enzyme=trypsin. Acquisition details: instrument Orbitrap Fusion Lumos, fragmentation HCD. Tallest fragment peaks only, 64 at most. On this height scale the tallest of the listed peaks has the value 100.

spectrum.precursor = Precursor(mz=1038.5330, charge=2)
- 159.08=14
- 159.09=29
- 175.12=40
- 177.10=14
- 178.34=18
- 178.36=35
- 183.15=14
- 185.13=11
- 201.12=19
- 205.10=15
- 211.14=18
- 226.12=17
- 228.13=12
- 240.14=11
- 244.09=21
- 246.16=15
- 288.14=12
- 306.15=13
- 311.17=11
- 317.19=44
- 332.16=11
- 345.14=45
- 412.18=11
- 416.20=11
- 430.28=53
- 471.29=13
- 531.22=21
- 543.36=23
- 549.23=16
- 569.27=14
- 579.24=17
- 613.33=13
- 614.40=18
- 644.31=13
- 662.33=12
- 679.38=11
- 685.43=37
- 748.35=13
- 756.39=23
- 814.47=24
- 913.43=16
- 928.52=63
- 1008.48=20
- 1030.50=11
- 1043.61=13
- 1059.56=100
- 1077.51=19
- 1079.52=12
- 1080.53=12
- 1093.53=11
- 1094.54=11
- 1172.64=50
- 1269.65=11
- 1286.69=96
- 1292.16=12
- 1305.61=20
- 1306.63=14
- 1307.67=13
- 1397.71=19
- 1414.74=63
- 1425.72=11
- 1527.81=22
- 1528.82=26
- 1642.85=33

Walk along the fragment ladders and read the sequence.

Precursor at m/z 1038.5330 and 2+, hence neutral mass 2075.051 Da.

The y-ion series, read from the C-terminus, with a start of 19.018 (water plus a proton):
y1 175.12: +156.10 = R
y2 246.16: +71.04 = A
y3 317.19: +71.03 = A
y4 430.28: +113.09 = L/I
y5 543.36: +113.08 = L/I
y6 614.40: +71.04 = A
y7 685.43: +71.03 = A
y8 814.47: +129.04 = E
y9 928.52: +114.05 = N
y10 1059.56: +131.04 = M
y11 1172.64: +113.08 = L/I
y12 1286.69: +114.05 = N
y13 1414.74: +128.05 = Q
y15 1642.85: +228.11 = a gap that may be D + L/I, or E + V, or M + P (this step gives no order)
From the final y ion to the whole peptide (MH+): 433.21 = an open gap

b ladder, read from the N-terminal end, beginning with a proton (1.007):
b2 205.10: +204.09 = a gap that may be F + G (this step gives no order)
b3 306.15: +101.05 = T
b 549.23: +243.08 = a gap that may be D + Q, or E + N (this step gives no order)

b 306.15 plus y 1642.85 differs from the neutral mass plus two protons by 128.07 = a gap that may be Q, or A + G (this step gives no order)
b 549.23 plus y 1642.85 differs from the neutral mass plus two protons by 115.01 = D
b 549.23 plus y 1414.74 differs from the neutral mass plus two protons by 113.10 = L/I

What the steps support is {204.09}T{128.07}DLQNLMNEAALLAAR; they leave the rest open. L = Leu or Ile.

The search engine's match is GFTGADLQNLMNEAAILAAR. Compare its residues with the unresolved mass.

- GF: calculated 204.090, observed 204.09
- GA: calculated 128.059, observed 128.07
The peptide's calculated mass is 2075.047 Da.

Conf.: secure, 99%
Marked peaks: internal TG = 159.08, y1 = 175.12, a2 = 177.10, internal AI = 185.13, b2 = 205.10, internal NL = 228.13, internal NE = 244.09, y2 = 246.16, b3-H2O = 288.14, b3 = 306.15, y3 = 317.19, internal TGAD = 345.14, b5-H2O = 416.20, y4 = 430.28, b6-H2O = 531.22, y5 = 543.36, b6 = 549.23, y6 = 614.40, b7-H2O = 644.31, y7 = 685.43, y8 = 814.47, y9 = 928.52, y10 = 1059.56, y11 = 1172.64, y12-NH3 = 1269.65, y12 = 1286.69, y13-NH3 = 1397.71, y13 = 1414.74, y15 = 1642.85